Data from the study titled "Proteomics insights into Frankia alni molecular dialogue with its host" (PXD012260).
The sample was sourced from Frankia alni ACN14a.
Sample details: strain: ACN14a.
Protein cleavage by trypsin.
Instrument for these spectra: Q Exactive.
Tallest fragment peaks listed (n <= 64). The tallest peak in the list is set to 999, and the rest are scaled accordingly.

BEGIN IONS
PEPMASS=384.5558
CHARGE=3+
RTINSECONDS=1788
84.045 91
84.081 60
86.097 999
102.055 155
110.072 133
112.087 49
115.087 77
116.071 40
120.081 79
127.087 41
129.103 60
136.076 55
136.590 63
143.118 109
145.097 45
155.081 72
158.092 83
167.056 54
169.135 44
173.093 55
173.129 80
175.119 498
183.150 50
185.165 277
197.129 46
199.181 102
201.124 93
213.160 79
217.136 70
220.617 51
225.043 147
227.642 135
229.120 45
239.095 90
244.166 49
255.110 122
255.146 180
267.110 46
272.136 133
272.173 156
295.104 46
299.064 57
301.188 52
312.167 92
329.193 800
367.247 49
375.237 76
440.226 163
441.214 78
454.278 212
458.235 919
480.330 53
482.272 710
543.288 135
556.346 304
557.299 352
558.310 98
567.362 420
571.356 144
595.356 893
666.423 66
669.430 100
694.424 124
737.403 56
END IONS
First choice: DRPLLVEGPR
Est. probability: 99%
Elemental formula: C50H86N16O15
Calculated monoisotopic mass: 1150.6459 Da
Intensity explained: 74%
Cleavages seen: 7 of 9
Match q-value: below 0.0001
Source protein: Shikimate kinase (aroK, Q0RF71)
Location: 126-135
Protein's organism: Frankia alni
Observed mass: 1150.646 Da
Residues the ladder does not order: D1-R2, P3-L4
Interpreted peaks: 175.119 y1, 272.173 y2, 136.590 y2 2+, 329.193 y3, 458.235 y4, 557.299 y5, 272.136 b2, 482.272 b4, 595.356 b5, 694.424 b6, 158.092 y1-NH3, 255.146 y2-NH3, 312.167 y3-NH3, 440.226 y4-H2O, 441.214 y4-NH3, 220.617 y4-H2O 2+, 255.110 b2-NH3, 454.278 a4, 567.362 a5, 127.087 internal GP-CO, 155.081 internal GP, 185.165 internal LV-CO, 201.124 internal VE-CO, 213.160 internal LV, 229.120 internal VE, 367.247 internal RPL, 480.330 internal RPLL, 84.045 immonium E-H2O, 86.097 immonium L/I, 102.055 immonium E, 112.087 immonium R-NH3